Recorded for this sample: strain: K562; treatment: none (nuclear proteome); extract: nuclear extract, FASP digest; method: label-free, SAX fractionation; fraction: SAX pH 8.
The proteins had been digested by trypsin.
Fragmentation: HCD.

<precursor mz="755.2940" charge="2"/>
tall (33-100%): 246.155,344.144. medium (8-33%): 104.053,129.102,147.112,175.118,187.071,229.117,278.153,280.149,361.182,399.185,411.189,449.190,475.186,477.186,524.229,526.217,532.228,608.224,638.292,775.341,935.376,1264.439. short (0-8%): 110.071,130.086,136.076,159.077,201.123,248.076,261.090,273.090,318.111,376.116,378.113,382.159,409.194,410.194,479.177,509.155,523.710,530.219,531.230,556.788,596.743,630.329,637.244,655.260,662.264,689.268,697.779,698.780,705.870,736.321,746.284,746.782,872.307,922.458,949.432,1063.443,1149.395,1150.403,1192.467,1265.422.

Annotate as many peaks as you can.
175.118 [y1]; 246.155 [y2]; 361.182 [y3]; 638.292 [y5]; 775.341 [y6]; 935.376 [y7]; 1063.443 [y8]; 532.228 [y8^2+]; 1192.467 [y9]; 596.743 [y9^2+]; 662.264 [y10^2+]; 697.779 [y11^2+]; 187.071 [b2]; 318.111 [b3]; 872.307 [b7]; 1149.395 [b9]; 1264.439 [b10]; 523.710 [y8-NH3^2+]; 689.268 [y11-NH3^2+]; 159.077 [a2]; 746.284 [precursor-H2O^2+]; 746.782 [precursor-NH3^2+]; 261.090 [int(ME)]; 104.053 [imm(M)]; 110.071 [imm(H)]; 136.076 [imm(Y)]; 1150.403 [b9 isotope]

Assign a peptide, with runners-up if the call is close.
DAMEQC[Carbamidomethyl]HNYN[Deamidated]AR (99%)

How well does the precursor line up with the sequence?
Compared with the calculated m/z (755.2959), the error amounts to -2.5 ppm.

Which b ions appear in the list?
b2, b3, b7, b9 and b10.

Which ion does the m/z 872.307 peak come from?
The ion b7 gives the peak at m/z 872.307; it corresponds to the first 7 residues (DAMEQCH), charge 1+.

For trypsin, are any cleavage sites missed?
No missed sites.